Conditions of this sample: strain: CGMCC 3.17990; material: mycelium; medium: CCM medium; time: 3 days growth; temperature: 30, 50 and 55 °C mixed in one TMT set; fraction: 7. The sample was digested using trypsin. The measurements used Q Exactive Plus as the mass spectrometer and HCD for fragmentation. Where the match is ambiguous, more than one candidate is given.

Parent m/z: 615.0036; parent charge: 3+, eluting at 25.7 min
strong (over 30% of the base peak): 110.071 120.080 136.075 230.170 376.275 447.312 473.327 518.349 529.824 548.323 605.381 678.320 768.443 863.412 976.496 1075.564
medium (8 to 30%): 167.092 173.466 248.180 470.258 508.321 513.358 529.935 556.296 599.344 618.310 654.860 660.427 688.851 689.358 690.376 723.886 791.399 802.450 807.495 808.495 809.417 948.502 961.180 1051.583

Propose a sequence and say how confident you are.
(tmt)-YYYSGIVYSAAK(tmt)
Match probability: 99%
Other contenders: none

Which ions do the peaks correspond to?
imm Y 136.075
tag ion 230.170
y1 376.275
y2 447.312
y3 518.349
b2 556.296
y4 605.381
y5 768.443
b5 863.412
a6 948.502
b6 976.496
b7 1075.564

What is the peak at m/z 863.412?
m/z 863.412 is labelled b5, which refers to the first 5 residues (YYYSG), charge 1+.